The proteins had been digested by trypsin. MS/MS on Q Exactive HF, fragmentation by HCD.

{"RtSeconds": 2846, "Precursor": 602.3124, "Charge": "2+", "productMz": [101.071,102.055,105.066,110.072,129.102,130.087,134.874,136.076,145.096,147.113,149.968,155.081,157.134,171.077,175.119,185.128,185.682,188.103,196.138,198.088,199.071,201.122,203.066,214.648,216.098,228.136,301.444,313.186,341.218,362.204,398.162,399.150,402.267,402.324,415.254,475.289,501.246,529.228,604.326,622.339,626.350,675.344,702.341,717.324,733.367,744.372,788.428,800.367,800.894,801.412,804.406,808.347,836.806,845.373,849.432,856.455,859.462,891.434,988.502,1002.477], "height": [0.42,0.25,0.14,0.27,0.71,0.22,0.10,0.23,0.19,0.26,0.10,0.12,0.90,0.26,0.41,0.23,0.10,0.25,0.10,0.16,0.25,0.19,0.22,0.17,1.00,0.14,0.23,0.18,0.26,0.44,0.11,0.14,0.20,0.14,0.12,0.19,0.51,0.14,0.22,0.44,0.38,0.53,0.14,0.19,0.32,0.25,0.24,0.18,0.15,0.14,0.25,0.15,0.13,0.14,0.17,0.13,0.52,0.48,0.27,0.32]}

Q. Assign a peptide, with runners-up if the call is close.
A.
1. AIQSAEELNTK, secure, 99%

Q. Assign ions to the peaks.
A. 101.071 -> Q immonium; 102.055 -> E immonium; 129.102 -> y1-H2O; 130.087 -> y1-NH3; 147.113 -> y1; 157.134 -> a2; 185.128 -> b2; 313.186 -> b3; 362.204 -> y3; 475.289 -> y4; 501.246 -> y9-H2O++; 604.326 -> y5; 733.367 -> y6; 804.406 -> y7; 891.434 -> y8; 1002.477 -> y9-NH3

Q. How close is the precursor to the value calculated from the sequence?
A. The mass error is -3.3 ppm, as the calculated m/z is 602.3144.

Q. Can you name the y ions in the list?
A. y1, y3, y4, y5, y6, y7 and y8.